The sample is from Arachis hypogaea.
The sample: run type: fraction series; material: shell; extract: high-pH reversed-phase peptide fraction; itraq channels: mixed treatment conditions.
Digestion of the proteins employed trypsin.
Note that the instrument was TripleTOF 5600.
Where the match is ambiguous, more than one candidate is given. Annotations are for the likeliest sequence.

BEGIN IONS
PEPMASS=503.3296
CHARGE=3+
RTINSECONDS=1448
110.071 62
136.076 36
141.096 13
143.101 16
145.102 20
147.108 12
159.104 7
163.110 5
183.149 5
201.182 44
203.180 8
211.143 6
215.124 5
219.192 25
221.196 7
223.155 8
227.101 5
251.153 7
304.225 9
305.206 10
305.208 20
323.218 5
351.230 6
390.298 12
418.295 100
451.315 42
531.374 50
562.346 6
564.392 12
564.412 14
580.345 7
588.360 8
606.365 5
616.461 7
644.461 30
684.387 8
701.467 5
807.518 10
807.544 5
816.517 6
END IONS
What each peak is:
  110.071 Imm-H
  136.076 Imm-Y
  305.208 cleaved tag
  351.230 y(3)²⁺
  390.298 a(1)
  418.295 b(1)
  451.315 y(1)
  531.374 b(2)
  564.412 y(2)
  616.461 a(3)
  644.461 b(3)
  701.467 y(3)
  807.518 b(4)
Putative IDs:
- [+304.2054]-LLLYHLK[+304.2054] (prob. 50%)
- [+304.2054]-LIIYHLK[+304.2054] (prob. 50%)
I/L variants: identical fragment masses.
Precursor neutral mass: 1506.967 Da